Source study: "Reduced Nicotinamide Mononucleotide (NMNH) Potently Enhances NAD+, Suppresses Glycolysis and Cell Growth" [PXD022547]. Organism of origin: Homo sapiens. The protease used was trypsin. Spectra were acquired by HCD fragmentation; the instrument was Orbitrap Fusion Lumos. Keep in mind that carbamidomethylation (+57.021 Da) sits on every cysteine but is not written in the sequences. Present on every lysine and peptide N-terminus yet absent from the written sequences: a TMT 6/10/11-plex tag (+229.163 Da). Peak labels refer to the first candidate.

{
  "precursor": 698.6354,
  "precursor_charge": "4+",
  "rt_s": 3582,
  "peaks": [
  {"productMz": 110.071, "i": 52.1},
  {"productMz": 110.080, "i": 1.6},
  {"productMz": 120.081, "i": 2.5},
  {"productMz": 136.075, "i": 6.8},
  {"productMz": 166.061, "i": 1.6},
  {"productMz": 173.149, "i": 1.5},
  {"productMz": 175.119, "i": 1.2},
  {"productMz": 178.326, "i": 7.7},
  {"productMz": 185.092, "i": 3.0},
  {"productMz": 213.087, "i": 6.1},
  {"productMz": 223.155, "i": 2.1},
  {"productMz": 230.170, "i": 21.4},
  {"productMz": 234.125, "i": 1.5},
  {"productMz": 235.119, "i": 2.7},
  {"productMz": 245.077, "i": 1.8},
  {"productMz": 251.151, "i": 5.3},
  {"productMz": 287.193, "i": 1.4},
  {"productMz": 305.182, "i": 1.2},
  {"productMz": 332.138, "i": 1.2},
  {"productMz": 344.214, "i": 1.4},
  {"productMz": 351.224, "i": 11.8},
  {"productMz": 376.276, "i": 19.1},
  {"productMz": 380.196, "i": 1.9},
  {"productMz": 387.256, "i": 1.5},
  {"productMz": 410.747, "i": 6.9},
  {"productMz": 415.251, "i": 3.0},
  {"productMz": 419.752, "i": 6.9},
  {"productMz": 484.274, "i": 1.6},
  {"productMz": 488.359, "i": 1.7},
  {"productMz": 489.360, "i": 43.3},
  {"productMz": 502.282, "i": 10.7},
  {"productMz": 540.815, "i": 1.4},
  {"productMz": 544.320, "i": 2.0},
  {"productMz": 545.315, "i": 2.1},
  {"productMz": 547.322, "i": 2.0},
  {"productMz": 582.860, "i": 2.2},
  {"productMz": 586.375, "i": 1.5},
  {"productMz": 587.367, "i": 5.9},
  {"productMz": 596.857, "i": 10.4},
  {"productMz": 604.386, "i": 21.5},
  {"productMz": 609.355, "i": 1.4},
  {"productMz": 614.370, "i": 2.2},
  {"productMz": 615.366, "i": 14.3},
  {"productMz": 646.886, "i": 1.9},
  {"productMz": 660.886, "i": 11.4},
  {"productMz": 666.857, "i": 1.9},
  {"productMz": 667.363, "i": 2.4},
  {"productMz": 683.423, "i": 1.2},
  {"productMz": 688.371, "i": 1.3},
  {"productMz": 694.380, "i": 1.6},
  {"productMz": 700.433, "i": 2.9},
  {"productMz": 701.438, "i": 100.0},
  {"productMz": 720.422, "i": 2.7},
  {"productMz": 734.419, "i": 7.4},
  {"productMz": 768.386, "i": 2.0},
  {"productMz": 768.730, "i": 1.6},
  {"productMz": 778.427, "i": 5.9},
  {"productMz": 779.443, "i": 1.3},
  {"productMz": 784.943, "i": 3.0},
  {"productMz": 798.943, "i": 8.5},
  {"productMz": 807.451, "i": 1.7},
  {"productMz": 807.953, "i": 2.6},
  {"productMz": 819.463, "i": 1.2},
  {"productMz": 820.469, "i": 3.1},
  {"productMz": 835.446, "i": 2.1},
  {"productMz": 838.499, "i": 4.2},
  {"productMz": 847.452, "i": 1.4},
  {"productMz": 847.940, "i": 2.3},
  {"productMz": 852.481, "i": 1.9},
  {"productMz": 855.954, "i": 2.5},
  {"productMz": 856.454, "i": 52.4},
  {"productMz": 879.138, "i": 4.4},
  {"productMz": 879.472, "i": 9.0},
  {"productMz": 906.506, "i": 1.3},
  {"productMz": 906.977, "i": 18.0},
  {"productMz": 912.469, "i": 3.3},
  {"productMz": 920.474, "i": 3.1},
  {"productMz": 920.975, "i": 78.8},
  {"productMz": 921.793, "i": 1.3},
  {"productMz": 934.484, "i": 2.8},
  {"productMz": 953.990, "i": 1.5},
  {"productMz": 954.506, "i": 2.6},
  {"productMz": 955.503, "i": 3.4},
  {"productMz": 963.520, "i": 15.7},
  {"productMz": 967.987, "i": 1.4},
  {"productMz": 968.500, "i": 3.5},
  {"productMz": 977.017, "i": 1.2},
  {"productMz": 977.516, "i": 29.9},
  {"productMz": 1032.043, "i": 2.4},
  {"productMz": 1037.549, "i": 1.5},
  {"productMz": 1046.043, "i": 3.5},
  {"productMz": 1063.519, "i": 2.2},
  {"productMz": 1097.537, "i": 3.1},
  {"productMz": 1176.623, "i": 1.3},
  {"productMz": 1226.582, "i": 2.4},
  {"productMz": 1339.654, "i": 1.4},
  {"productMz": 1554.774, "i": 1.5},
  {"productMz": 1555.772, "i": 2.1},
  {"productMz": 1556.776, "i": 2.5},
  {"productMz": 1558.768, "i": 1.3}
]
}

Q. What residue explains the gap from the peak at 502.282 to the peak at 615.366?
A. The gap comes to 113.084. The residue that fits is leucine or isoleucine (L/I), residue mass 113.084.

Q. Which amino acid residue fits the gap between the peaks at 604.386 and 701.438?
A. Spacing 97.052 -> proline (P), residue mass 97.053.

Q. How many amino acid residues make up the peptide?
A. A total of 19 residues.

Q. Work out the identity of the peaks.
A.
* 376.276 = y_1
* 489.360 = y_2
* 604.386 = y_3
* 701.438 = y_4
* 351.224 = y_4++
* 838.499 = y_5
* 419.752 = y_5++
* 540.815 = y_7++
* 287.193 = b_1
* 344.214 = b_2
* 415.251 = b_3
* 502.282 = b_4
* 615.366 = b_5
* 778.427 = b_6
* 835.446 = b_7
* 596.857 = b_8++
* 660.886 = b_9++
* 734.419 = b_10++
* 798.943 = b_11++
* 856.454 = b_12++
* 920.975 = b_13++
* 977.516 = b_14++
* 1046.043 = b_15++
* 768.386 = b_17+++
* 586.375 = y_3-H2O
* 587.367 = y_3-NH3
* 683.423 = y_4-H2O
* 410.747 = y_5-H2O++
* 484.274 = b_4-H2O
* 847.452 = b_12-H2O++
* 847.940 = b_12-NH3++
* 912.469 = b_13-NH3++
* 387.256 = a_3
* 807.451 = a_7
* 694.380 = precursor-NH3++++
* 185.092 = int PD-CO
* 213.087 = int PD
* 223.155 = int LH-CO
* 235.119 = int HP
* 245.077 = int ED
* 251.151 = int LH
* 380.196 = int ELH
* 110.071 = imm H
* 120.081 = imm F
* 136.075 = imm Y
* 230.170 = cleaved tag

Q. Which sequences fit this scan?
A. GGASIYGKQFEDELHPDLK (0.99)

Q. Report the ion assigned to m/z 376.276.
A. mz=376.276; ion=y_1; description=the last residue (K), charge 1+

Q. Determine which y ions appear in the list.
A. y1, y2, y3, y4, y5 and y7.

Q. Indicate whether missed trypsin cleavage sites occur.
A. 1 missed, following K8.